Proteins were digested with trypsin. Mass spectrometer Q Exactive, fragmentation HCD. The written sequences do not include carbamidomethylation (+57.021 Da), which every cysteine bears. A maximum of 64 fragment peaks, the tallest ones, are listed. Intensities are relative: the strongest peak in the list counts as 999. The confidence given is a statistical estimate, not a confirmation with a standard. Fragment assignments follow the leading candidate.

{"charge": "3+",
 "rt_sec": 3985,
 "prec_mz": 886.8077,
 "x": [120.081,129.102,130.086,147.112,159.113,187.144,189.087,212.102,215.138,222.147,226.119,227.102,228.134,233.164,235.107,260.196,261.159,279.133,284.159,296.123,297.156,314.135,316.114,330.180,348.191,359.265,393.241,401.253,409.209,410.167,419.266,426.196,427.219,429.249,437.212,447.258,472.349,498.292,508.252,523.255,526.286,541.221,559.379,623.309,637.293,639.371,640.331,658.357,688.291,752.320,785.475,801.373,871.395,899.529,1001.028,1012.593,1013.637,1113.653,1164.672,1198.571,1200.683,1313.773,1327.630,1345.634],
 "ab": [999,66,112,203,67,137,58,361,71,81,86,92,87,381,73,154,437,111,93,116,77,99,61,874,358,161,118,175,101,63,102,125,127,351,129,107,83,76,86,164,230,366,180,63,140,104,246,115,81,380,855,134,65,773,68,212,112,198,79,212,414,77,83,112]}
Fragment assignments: y1 = 147.112 | y2 = 260.196 | y3 = 359.265 | y4 = 472.349 | y5 = 559.379 | y7 = 785.475 | y7^2 = 393.241 | y9 = 1012.593 | y10 = 1113.653 | y11 = 1200.683 | y12 = 1313.773 | y19^2 = 1001.028 | b2 = 261.159 | b3 = 348.191 | b4 = 447.258 | b6 = 658.357 | b12 = 1198.571 | b13 = 1345.634 | y1-H2O = 129.102 | y1-NH3 = 130.086 | y9-NH3^2 = 498.292 | b3-H2O = 330.180 | b4-H2O = 429.249 | b13-H2O = 1327.630 | a2 = 233.164 | a4 = 419.266 | internal TI-CO = 187.144 | internal ST = 189.087 | internal PN = 212.102 | internal TI = 215.138 | internal PGA = 226.119 | internal PE = 227.102 | internal IN = 228.134 | internal FS = 235.107 | internal SVP = 284.159 | internal PES-H2O = 296.123 | internal PGAA = 297.156 | internal PES = 314.135 | internal AED = 316.114 | internal PGAAE = 426.196 | internal PESL = 427.219 | internal PNPGA = 437.212 | internal PNPGAA = 508.252 | internal PESLV = 526.286 | internal PGAAED = 541.221 | internal PESLVI = 639.371 | immonium F = 120.081
Proposed peptide: LFSVPNPGAAEDFLSTINPESLVIK
Certainty: confident, 99%
Modified residues: none
Theoretical neutral mass: 2657.3952 Da
Matched intensity: 77%
Measured neutral mass: 2657.401 Da